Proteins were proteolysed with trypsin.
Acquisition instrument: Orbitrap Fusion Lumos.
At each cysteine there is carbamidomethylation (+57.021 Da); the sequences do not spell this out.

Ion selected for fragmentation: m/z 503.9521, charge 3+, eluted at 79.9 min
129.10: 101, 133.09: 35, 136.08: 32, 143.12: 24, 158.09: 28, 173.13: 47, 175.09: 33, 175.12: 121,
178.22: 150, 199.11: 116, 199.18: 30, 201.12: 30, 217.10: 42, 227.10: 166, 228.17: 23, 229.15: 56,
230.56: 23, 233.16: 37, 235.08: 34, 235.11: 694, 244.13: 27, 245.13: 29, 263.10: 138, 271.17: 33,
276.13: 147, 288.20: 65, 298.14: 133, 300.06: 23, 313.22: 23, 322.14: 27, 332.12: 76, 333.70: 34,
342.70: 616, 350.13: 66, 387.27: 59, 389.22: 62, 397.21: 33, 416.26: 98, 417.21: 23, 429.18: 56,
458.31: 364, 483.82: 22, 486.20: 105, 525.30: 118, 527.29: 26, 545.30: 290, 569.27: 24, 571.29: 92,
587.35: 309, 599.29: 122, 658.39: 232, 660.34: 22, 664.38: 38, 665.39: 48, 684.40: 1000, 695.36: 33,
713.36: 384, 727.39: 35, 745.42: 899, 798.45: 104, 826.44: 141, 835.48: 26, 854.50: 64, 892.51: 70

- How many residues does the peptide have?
  Its length is 14 residues.

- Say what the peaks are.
  684.40 (y6); 342.70 (y6^2); 713.36 (b7); 458.31 (y4); 587.35 (y5); 227.10 (int(PE)); 826.44 (b8); 298.14 (int(PEA)); 599.29 (int(PEAMGL)); 175.12 (y1); 525.30 (b5); 199.11 (int(PE-28)); 486.20 (int(PEAMG)); 798.45 (a8); 288.20 (y2); 854.50 (y8); 387.27 (y3); 429.18 (int(PEAM)); 333.70 (y6-18^2); 271.17 (y2-17); 695.36 (b7-18); 397.21 (int(VPEA)); 158.09 (y1-17); 228.17 (b2)

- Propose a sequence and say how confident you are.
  {"KVPEAMGLPEAVLR": "99%"}

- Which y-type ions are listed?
  y1, y2, y3, y4, y5, y6 and y8.

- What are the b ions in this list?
  b2, b5, b7 and b8.

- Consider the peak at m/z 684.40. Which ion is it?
  m/z: 684.40 | Ion: y6 | Description: the last 6 residues (PEAVLR), charge 1+